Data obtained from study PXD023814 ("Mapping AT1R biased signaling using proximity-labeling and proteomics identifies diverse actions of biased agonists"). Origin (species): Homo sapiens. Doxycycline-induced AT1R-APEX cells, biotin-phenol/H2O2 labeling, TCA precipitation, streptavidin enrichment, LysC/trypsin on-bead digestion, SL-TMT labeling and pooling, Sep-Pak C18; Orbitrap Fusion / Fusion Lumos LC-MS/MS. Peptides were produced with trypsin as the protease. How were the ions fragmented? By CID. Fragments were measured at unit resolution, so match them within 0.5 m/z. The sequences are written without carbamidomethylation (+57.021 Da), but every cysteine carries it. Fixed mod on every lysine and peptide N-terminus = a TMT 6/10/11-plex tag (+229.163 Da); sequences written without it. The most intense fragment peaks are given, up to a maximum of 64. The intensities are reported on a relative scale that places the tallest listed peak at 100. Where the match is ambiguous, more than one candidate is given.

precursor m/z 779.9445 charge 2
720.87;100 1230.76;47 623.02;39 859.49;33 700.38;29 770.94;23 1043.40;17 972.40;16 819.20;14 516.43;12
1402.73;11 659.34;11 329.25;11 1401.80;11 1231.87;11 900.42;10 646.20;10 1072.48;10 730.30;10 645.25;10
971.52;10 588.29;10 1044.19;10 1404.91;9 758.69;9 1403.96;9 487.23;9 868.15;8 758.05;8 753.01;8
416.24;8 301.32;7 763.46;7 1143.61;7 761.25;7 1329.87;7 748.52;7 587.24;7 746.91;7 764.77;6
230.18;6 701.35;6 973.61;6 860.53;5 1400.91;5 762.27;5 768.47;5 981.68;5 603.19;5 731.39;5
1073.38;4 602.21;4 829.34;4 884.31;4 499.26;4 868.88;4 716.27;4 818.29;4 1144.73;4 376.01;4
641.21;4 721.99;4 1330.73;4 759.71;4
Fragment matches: a1 (301.32), b1 (329.25), b2 (416.24), b3 (487.23), y4-NH3 (499.26), y4 (516.43), y5 (587.24), b4 (588.29), b5-H2O (641.21), b5 (659.34), y6 (700.38), y6 isotope (701.35), b6 (730.30), b6 isotope (731.39), prec-H2O²⁺ (770.94), y7 (829.34), b7 (859.49), b7 isotope (860.53), y8 (900.42), y9 (971.52), b8 (972.40), b9 (1043.40), y10 (1072.48), y10 isotope (1073.38), y11 (1143.61), y11 isotope (1144.73), y12 (1230.76), y12 isotope (1231.87)
Suggested sequence: VSATAAELAPFPR
Confidence: 0.99
Modifications: only the fixed ones
Molecular formula: C68[13C]4H116N17[15N]O20
Theoretical neutral mass: 1557.8718 Da
Precursor mass error: +1.7 ppm
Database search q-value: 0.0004
From protein: Homeobox protein Hox-A10 (HOXA10, P31260)
Protein's organism: Homo sapiens
Precursor neutral mass: 1557.874 Da
Residues whose order the peaks leave open: P10-R13